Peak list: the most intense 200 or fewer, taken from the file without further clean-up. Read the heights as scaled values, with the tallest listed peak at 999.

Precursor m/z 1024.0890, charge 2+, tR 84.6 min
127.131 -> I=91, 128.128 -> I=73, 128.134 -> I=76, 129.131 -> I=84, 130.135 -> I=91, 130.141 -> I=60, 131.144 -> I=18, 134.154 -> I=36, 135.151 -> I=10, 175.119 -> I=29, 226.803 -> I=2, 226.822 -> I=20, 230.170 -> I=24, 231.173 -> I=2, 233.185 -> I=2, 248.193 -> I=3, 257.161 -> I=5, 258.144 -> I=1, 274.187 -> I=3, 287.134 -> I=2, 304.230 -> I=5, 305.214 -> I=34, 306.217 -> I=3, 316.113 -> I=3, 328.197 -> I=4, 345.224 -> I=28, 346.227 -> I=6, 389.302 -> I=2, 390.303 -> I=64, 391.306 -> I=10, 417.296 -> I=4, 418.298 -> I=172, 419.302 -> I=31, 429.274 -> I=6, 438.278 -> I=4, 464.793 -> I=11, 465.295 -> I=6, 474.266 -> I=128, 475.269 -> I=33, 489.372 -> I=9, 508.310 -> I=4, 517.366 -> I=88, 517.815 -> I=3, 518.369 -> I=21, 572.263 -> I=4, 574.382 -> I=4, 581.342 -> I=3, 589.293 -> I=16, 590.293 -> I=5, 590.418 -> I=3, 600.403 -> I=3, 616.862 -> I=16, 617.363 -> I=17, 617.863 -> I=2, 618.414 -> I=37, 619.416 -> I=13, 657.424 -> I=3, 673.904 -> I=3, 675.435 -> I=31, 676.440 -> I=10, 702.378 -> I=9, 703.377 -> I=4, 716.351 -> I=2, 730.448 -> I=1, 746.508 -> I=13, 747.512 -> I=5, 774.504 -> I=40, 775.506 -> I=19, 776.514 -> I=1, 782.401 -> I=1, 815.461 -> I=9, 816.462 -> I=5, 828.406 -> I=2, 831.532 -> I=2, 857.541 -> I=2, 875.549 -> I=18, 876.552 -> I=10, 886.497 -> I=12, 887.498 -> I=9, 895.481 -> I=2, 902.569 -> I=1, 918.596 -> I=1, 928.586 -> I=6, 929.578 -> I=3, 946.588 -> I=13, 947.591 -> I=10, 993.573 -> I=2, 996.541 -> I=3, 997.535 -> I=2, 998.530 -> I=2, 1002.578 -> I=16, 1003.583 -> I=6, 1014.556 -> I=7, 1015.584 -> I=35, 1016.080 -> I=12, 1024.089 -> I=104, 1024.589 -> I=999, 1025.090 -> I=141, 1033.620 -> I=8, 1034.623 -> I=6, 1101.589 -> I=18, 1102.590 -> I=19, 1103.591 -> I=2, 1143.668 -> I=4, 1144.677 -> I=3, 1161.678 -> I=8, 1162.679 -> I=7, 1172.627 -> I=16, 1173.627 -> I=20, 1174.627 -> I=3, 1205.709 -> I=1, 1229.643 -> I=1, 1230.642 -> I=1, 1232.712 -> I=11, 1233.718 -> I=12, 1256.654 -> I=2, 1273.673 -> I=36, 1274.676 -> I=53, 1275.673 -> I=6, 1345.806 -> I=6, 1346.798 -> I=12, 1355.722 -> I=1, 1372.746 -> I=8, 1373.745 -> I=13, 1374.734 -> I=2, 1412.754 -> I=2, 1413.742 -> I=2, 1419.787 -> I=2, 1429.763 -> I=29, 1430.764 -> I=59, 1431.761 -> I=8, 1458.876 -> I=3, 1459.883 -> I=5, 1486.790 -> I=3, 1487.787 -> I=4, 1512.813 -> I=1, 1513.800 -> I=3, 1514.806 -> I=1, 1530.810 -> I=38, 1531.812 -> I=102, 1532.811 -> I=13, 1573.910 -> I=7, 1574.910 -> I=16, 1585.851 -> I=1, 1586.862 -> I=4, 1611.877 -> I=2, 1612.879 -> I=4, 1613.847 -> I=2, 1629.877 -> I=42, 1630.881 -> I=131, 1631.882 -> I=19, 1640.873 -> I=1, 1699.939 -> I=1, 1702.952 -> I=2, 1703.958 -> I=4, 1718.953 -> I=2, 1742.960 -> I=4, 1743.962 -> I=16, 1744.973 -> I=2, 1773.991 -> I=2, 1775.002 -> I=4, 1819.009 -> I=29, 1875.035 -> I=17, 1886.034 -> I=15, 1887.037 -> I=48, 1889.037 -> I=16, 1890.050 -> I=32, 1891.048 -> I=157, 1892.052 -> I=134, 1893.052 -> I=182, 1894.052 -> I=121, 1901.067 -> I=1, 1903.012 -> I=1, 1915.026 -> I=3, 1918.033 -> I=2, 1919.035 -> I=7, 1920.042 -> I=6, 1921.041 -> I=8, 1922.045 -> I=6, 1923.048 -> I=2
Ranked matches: {"(tmtpro)-IVTGVTASQALLDEAVR": "firm"}
Modified residues: a TMTpro tag on the N-terminus | Formula: C83[13C]7H156N22[15N]2O29 | Precursor error: -0.5 ppm | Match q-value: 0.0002 | Order not shown by the fragments: none
Fragment annotation:
127.131  tag reporter
128.128  tag reporter
128.134  tag reporter
129.131  tag reporter
130.135  tag reporter
130.141  tag reporter
131.144  tag reporter
134.154  tag reporter
135.151  tag reporter
175.119  y1
257.161  y2-NH3
258.144  VTG internal
274.187  y2
287.134  ASQ internal
305.214  tag ion
306.217  tag ion 13C
316.113  DEA internal
328.197  y3-NH3
345.224  y3
346.227  y3 13C
390.303  a1
391.306  a1 13C
418.298  b1
419.302  b1 13C
474.266  y4
475.269  y4 13C
489.372  a2
517.366  b2
518.369  b2 13C
572.263  y5-NH3
589.293  y5
590.293  y5 13C
590.418  a3
600.403  b3-H2O
618.414  b3
619.416  b3 13C
657.424  b4-H2O
675.435  b4
676.440  b4 13C
702.378  y6
703.377  y6 13C
746.508  a5
747.512  a5 13C
774.504  b5
775.506  b5 13C
776.514  b5 13C2
815.461  y7
816.462  y7 13C
857.541  b6-H2O
875.549  b6
876.552  b6 13C
886.497  y8
887.498  y8 13C
918.596  a7
928.586  b7-H2O
946.588  b7
947.591  b7 13C
996.541  y9-H2O
1014.556  y9
1015.584  prec-NH3++
1016.080  prec-NH3++ 13C
1024.089  prec++
1033.620  b8
1034.623  b8 13C
1101.589  y10
1102.590  y10 13C
1103.591  y10 13C2
1143.668  b9-H2O
1144.677  b9-H2O 13C
1161.678  b9
1162.679  b9 13C
1172.627  y11
1173.627  y11 13C
1174.627  y11 13C2
1232.712  b10
1233.718  b10 13C
1256.654  y12-NH3
1273.673  y12
1274.676  y12 13C
1275.673  y12 13C2
1345.806  b11
1355.722  y13-NH3
1372.746  y13
1429.763  y14
1458.876  b12
1459.883  b12 13C
1512.813  y15-H2O
1530.810  y15
1573.910  b13
1611.877  y16-H2O
1629.877  y16
1702.952  b14
1773.991  b15
1775.002  b15 13C

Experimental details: The protein sample was treated with trypsin for digestion. The experiment used Orbitrap Fusion Lumos as its mass spectrometer.